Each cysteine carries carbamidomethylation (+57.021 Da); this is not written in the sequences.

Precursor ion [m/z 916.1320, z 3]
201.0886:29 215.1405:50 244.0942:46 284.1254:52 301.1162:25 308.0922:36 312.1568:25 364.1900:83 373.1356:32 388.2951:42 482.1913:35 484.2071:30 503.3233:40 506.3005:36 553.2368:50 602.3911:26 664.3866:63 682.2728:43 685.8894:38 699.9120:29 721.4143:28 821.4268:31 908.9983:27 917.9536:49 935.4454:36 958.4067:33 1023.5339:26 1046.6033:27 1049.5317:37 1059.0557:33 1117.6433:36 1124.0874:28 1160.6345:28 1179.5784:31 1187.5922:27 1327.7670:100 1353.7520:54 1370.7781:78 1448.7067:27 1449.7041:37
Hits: no confident match
Neutral mass: 2745.374 Da

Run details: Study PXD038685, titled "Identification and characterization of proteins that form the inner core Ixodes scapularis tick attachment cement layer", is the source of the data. Species in the dataset: Ixodes scapularis and Oryctolagus cuniculus. The study identifies proteins forming the inner core layer of Ixodes scapularis attachment cement, aiming to find targets whose disruption would prevent tick feeding. Cement was isolated by laser-capture microdissection from cryosections of rabbit skin biopsies at sites where adult female ticks had been attached for 6 h or 24 h, and proteins were identified by LC-MS/MS, with unfed tick mouthparts used for comparison. The sample was digested using trypsin. Measurements were performed with Q Exactive HF as the instrument.